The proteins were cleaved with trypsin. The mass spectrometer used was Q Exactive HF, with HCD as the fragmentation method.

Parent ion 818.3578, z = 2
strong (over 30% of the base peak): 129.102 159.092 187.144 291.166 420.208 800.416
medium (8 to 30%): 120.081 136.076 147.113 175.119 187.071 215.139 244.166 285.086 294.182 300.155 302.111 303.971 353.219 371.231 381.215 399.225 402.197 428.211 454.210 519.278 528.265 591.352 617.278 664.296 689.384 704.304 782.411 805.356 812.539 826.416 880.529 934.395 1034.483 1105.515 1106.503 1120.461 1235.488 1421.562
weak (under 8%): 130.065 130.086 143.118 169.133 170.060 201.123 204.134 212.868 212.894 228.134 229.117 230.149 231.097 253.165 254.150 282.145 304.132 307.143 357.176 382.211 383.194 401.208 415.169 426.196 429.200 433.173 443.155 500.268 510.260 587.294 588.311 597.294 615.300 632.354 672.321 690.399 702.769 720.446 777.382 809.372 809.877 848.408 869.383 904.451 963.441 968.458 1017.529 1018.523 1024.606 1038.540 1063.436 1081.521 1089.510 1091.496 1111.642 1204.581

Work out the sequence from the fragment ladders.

Precursor: m/z 818.3578; charge: 2+; neutral mass: 1634.701 Da.

Start at 19.018 (water plus a proton) and follow the y series from the C-terminus:
y1 147.113: +128.095 = K
y2 294.182: +147.069 = F
y3 454.210: +160.028 = C(+57.02)
y4 617.278: +163.068 = Y
y5 704.304: +87.026 = S
y6 805.356: +101.052 = T
y7 934.395: +129.039 = E
y8 1063.436: +129.041 = E
y9 1120.461: +57.025 = G
y10 1235.488: +115.027 = D
y11 1421.562: +186.074 = W
From the last y ion to the whole peptide (MH+): 214.15 = possibly L/I + T

Putting the steps together: [214.15 Da]WDGEETSYC[+57.0215]FK. This is not a full sequence.

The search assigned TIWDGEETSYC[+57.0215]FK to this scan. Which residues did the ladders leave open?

- TI: calculated 214.132, observed 214.15
Calculated mass 1634.692 Da; observed 1634.701 Da.

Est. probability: 99%
Labelled peaks: 187.144 -> a2; 159.092 -> immonium W; 129.102 -> y1-H2O; 1235.488 -> y10; 1120.461 -> y9; 1421.562 -> y11; 805.356 -> y6; 215.139 -> b2; 454.210 -> y3; 147.113 -> y1; 934.395 -> y7; 704.304 -> y5; 617.278 -> y4; 120.081 -> immonium F; 136.076 -> immonium Y; 294.182 -> y2; 1063.436 -> y8; 130.086 -> y1-NH3; 702.769 -> y11-NH3++